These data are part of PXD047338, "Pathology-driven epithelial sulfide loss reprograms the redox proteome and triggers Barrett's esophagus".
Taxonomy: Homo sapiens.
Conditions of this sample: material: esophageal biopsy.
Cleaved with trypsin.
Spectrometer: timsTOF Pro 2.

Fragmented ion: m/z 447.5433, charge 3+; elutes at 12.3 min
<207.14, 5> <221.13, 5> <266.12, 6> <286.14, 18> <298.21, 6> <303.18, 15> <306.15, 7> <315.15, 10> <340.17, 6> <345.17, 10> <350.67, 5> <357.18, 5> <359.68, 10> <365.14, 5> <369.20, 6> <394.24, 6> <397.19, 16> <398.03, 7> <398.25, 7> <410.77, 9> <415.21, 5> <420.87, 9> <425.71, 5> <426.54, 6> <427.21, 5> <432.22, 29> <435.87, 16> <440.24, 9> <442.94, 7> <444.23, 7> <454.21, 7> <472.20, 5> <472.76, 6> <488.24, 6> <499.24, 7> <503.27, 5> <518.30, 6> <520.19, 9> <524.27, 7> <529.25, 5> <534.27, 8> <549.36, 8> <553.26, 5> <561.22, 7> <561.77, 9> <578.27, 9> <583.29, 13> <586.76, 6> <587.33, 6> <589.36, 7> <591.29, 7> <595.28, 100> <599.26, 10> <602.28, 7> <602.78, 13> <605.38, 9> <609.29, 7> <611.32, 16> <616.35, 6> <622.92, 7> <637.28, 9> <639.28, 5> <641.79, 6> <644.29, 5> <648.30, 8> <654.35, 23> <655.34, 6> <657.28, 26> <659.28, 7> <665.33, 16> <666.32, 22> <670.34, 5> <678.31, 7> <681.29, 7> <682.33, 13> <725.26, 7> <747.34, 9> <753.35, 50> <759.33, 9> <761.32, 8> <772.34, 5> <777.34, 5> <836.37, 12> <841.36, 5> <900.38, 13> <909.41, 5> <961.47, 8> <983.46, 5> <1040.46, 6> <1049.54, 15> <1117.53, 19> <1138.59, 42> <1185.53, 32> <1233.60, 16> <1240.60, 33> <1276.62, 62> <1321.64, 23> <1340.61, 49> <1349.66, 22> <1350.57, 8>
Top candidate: HRFM[Oxidation]SAYEQR
Conf.: 0.99
Alternative assignments: none in contention
PTMs: oxidation on M4
Source protein: Splicing factor 3A subunit 2 (SF3A2, Q15428)
Organism: Homo sapiens
Measured neutral mass: 1339.608 Da
Peak identities:
y2 303.18
y3 432.22
y4 595.28
y9 2+ 602.28
y5-H2O 648.30
b5-H2O 657.28
y5 666.32
y6 753.35
y7 900.38
b7 909.41
y8-CH4SO 983.46
y9-H2O 1185.53
precursor 1340.61